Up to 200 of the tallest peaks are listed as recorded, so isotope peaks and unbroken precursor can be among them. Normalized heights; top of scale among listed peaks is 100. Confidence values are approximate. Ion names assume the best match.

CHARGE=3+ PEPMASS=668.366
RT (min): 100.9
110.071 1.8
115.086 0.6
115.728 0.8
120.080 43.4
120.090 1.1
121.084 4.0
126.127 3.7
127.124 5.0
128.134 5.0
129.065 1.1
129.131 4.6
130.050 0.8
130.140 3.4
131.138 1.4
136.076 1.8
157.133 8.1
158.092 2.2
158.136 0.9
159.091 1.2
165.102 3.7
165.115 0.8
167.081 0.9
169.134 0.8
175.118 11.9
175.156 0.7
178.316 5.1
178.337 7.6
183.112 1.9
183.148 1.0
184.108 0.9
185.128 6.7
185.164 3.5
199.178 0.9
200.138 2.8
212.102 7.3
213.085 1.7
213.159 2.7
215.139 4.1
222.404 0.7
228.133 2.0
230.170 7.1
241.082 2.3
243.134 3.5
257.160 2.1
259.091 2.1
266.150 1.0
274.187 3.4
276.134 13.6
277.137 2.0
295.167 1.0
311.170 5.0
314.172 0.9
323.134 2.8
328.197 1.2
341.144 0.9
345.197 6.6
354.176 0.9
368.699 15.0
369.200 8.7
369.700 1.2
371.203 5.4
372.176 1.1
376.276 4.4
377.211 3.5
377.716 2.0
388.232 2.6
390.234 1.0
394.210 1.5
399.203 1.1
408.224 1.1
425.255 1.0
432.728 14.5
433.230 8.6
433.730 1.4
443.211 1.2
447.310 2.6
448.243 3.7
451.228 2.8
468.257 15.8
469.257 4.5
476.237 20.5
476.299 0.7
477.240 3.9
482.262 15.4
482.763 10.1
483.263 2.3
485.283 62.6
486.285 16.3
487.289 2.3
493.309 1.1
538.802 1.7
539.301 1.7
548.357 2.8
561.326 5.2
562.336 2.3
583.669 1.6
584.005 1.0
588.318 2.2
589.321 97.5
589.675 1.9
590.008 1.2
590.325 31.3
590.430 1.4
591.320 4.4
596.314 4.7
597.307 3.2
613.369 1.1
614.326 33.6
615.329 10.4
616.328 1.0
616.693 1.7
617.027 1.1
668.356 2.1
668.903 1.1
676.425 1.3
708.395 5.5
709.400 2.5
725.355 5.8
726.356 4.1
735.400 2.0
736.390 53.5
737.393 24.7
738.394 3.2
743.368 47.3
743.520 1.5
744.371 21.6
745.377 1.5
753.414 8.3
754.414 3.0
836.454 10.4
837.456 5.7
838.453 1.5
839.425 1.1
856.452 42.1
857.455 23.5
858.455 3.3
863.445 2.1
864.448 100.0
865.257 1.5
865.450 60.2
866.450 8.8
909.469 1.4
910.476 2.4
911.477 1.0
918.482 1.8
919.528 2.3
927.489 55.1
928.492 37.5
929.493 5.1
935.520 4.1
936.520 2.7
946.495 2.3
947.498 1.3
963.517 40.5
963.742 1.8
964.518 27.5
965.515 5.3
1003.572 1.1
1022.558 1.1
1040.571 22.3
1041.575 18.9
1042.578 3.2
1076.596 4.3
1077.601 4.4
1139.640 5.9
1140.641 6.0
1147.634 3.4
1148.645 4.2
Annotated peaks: 175.118 y1, 274.187 y2, 388.232 y3, 485.283 y4, 614.326 y5, 743.368 y6, 856.452 y7, 927.489 y8, 1040.571 y9, 1139.640 y10, 345.197 b1, 476.237 b2, 589.321 b3, 736.390 b4, 864.448 b5, 963.517 b6, 1076.596 b7, 1147.634 b8, 158.092 y1-NH3, 257.160 y2-NH3, 371.203 y3-NH3, 468.257 y4-NH3, 596.314 y5-H2O, 725.355 y6-H2O, 839.425 y7-NH3, 909.469 y8-H2O, 1022.558 y9-H2O, 946.495 b6-NH3, 448.243 a2, 561.326 a3, 708.395 a4, 836.454 a5, 935.520 a6, 157.133 internal LA-CO, 184.108 internal PN-CO, 185.128 internal LA, 185.164 internal VL-CO, 200.138 internal QV-CO, 212.102 internal PN, 213.159 internal VL, 215.139 internal LE-CO, 228.133 internal QV, 241.082 internal EE-H2O, 243.134 internal LE, 259.091 internal EE, 276.134 internal FQ, 311.170 internal PNV, 314.172 internal ALE, 323.134 internal EPN-H2O, 341.144 internal EPN, 372.176 internal LEE, 443.211 internal ALEE, 120.080 imm F, 230.170 cleaved tag, 126.127 tag reporter, 127.124 tag reporter, 128.134 tag reporter, 129.131 tag reporter, 130.140 tag reporter, 131.138 tag reporter, 121.084 imm F 13C, 158.136 internal LA-CO 13C, 277.137 internal FQ 13C, 469.257 y4-NH3 13C, 477.240 b2 13C, 486.285 y4 13C, 487.289 y4 13C2, 590.325 b3 13C, 615.329 y5 13C, 616.328 y5 13C2, 709.400 a4 13C, 726.356 y6-H2O 13C, 737.393 b4 13C, 738.394 b4 13C2, 744.371 y6 13C, 745.377 y6 13C2, 837.456 a5 13C, 838.453 a5 13C2, 857.455 y7 13C, 858.455 y7 13C2, 865.450 b5 13C, 866.450 b5 13C2, 928.492 y8 13C, 929.493 y8 13C2, 936.520 a6 13C, 947.498 b6-NH3 13C, 964.518 b6 13C, 965.515 b6 13C2, 1041.575 y9 13C, 1042.578 y9 13C2, 1077.601 b7 13C, 1140.641 y10 13C, 1148.645 b8 13C
Possible sequences:
* (+229.16)-DMLFQVLALEEPNVR (0.99)
Formula: C87[13C]4H148N21[15N]O26S
Bonds covered: 14 of 14
Neutral mass: 2002.076 Da
Order not shown by the fragments: none

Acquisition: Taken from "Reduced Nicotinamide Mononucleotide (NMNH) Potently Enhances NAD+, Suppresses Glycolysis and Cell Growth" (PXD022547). The sample was obtained from Homo sapiens. Experimental condition: material: cultured cells. The protease used was trypsin. Mass spectrometer Orbitrap Fusion Lumos, fragmentation HCD.